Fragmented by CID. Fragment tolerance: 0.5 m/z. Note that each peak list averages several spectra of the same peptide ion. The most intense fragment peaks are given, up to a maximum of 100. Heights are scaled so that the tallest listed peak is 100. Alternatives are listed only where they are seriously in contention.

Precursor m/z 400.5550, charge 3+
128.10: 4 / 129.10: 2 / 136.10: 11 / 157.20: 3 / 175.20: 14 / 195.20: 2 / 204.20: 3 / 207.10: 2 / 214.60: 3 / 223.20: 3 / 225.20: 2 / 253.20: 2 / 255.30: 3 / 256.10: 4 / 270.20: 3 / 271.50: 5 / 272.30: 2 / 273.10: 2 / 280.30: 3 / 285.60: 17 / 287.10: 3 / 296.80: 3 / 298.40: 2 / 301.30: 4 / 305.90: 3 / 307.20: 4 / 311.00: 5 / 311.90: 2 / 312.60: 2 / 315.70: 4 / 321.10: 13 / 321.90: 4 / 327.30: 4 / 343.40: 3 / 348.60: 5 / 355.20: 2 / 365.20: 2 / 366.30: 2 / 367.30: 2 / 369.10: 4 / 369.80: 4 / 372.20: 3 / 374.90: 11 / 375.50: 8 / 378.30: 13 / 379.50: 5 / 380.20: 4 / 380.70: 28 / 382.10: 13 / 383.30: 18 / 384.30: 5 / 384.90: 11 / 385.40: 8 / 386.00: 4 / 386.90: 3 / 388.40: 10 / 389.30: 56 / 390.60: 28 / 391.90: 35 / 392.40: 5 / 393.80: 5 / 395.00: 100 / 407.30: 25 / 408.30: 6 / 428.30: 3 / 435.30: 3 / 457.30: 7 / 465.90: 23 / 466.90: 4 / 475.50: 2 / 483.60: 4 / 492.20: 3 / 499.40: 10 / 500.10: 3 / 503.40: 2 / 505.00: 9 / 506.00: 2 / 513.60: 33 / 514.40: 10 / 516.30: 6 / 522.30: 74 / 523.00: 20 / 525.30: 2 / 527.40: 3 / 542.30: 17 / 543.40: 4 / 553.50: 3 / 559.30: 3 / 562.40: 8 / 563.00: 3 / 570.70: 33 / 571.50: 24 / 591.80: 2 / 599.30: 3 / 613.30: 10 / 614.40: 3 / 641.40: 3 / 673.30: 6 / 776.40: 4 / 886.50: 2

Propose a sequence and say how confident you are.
{"RLHYANNRR": "99%"}

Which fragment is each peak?
ion	m/z
y1	175.20
y4	559.30
y7(2+)	465.90
y8(2+)	522.30
b2	270.20
b3	407.30
b4(2+)	285.60
b5	641.40
b5(2+)	321.10
b6(2+)	378.30
b8(2+)	513.60
b3-H2O	389.30
y4-NH3 or a4	542.30
precursor-H2O(3+)	395.00
imm Y	136.10
b3 M+1	408.30

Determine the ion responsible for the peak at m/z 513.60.
What appears at m/z 513.60 is b8(2+), namely the first 8 residues (RLHYANNR), charge 2+.

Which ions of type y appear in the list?
y1, y4, y7 and y8.

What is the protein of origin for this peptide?
Autotaxin (Enpp2, Q64610), residues 431 to 439.

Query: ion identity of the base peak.
Peak at m/z 395.00, assigned precursor-H2O(3+): the whole peptide after loss of water.